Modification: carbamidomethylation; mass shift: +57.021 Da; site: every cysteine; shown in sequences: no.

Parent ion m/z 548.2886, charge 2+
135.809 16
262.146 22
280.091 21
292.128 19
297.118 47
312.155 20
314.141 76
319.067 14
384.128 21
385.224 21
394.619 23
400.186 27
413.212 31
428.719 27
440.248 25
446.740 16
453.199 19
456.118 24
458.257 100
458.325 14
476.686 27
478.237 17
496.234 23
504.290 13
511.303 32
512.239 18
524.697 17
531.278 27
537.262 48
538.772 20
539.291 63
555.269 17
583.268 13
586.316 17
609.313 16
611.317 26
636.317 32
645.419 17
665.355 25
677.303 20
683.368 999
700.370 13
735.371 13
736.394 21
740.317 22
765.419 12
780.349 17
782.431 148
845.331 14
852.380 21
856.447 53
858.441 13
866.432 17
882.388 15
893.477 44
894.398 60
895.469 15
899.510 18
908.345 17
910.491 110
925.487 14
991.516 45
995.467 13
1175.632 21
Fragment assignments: 458.257 is y4+ | 586.316 is y6+ +GA | 683.368 is y7+ +P | 782.431 is y8+ +V | 910.491 is y9+ +Q | 314.141 is b3+ +NAQ | 413.212 is b4+ +V | 735.371 is b8+ | 440.248 is y4-H2O+ | 665.355 is y7-H2O+ | 765.419 is y8-NH3+ | 893.477 is y9-NH3+ | 446.740 is y9-H2O++ | 297.118 is b3-NH3+ | 539.291 is parent-H2O++ | 312.155 is internal-PVD | 537.262 is internal-PGAPVD
Rank 1: NAQVPGAPVDK
Estimated confidence: very strong, 99%
Alternative assignments: none
PTMs: none; Formula: C47H78N14O16; Monoisotopic mass: 1094.5720 Da; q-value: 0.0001; Protein: Uncharacterized protein (PDIGIT_LOCUS14105, A0A9W4USZ3); Species: Periconia digitata; Observed mass: 1094.563 Da; Termini: one end was not made by the enzyme; Order not fixed by the main ion series: N1-A2, G6-A7, V9-K11

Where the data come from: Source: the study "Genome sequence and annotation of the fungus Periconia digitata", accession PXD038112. This sample is of Periconia digitata origin. Recorded for this sample: strain: Y3 (CNCM I-4278); material: mycelium. Digestion: trypsin. The mass spectrometer used for acquisition was timsTOF Pro.